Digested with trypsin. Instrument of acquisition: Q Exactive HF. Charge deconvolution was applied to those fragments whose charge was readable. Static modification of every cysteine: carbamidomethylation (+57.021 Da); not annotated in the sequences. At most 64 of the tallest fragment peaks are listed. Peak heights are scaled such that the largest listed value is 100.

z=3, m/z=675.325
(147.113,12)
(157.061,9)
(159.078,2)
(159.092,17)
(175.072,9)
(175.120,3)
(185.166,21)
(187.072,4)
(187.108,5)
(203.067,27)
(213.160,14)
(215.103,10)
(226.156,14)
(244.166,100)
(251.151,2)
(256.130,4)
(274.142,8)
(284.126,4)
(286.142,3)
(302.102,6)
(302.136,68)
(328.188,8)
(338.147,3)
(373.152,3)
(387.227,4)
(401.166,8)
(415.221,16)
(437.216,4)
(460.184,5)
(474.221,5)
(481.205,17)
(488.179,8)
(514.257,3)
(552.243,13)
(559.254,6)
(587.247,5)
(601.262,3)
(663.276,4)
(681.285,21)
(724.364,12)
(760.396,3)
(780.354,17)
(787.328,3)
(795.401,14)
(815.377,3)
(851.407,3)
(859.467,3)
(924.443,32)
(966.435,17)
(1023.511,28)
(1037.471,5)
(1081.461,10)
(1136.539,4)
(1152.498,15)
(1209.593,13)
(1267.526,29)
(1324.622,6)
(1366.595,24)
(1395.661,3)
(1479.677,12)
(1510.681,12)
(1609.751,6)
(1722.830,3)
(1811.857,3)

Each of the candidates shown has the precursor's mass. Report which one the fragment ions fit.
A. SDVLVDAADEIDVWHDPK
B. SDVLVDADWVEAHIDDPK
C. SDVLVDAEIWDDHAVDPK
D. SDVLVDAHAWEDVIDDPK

B = SDVLVDADWVEAHIDDPK.

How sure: 99%
Labelled peaks: 244.166 = y2+ | 302.136 = b3+ | 924.443 = y8+ | 1023.511 = y9+ | 203.067 = b2+ | 185.166 = internal VL-CO | 481.205 = internal HIDD | 159.092 = imm(W) | 415.221 = b4+ | 795.401 = y7+ | 226.156 = y2-H2O+ | 213.160 = internal VL | 1209.593 = y10+ | 147.113 = y1+ | 724.364 = y6+ | 1510.681 = y13+ | 215.103 = internal DV | 175.072 = a2+ | 488.179 = internal DADW | 274.142 = a3+ | 401.166 = internal VDAD | 328.188 = internal DVL | 1609.751 = y14+ | 1324.622 = y11+ | 474.221 = y4+ | 187.108 = internal DV-CO | 187.072 = internal DA | 387.227 = a4+ | 284.126 = b3-H2O+ | 437.216 = internal VEAH | 338.147 = internal EAH | 373.152 = internal ADW | 1395.661 = y12+ | 286.142 = internal VDA | 815.377 = b8+ | 1722.830 = y15+ | 251.151 = internal HI | 159.078 = internal DA-CO